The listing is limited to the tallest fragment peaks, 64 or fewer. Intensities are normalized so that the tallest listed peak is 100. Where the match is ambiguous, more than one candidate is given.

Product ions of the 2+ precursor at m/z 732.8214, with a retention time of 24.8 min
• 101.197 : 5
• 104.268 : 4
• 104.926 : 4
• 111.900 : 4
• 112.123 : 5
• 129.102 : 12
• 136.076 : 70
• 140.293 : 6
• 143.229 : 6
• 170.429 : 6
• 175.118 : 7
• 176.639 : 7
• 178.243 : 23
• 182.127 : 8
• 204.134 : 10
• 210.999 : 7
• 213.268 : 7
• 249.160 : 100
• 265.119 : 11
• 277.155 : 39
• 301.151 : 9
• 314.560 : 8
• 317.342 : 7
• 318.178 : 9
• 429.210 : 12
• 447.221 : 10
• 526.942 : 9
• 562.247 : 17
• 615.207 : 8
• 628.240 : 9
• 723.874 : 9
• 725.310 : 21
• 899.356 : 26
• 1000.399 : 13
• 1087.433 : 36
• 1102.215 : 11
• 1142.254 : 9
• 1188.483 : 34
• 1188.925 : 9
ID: IYTSTC(+71.04)YDENGK - 90%
Formula: C62H93N15O24S; Calculated monoisotopic mass: 1463.6239 Da; Mass error: +3.0 ppm; Explained intensity: 71%; Bond coverage: 9 of 11; Neutral mass: 1463.628 Da; Order not fixed by the main ion series: I1-Y2, G11-K12
Matched peaks: 129.102 -> y1-H2O; 136.076 -> immonium Y; 204.134 -> y2; 249.160 -> a2; 265.119 -> YT internal; 277.155 -> b2; 301.151 -> y3-NH3; 318.178 -> y3; 429.210 -> y4-H2O; 447.221 -> y4; 562.247 -> y5; 725.310 -> y6; 899.356 -> y7; 1000.399 -> y8; 1087.433 -> y9; 1188.483 -> y10

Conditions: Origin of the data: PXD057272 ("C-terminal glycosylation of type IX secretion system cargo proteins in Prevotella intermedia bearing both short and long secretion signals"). Biological source: Prevotella intermedia ATCC 25611 = DSM 20706. The sample: strain: ATCC 25611; medium: brain-heart infusion and tryptic soy broth with hemin, vitamin K and cysteine; time: 24 h growth. The protein sample was treated with trypsin for digestion. Spectra from Orbitrap Fusion Lumos.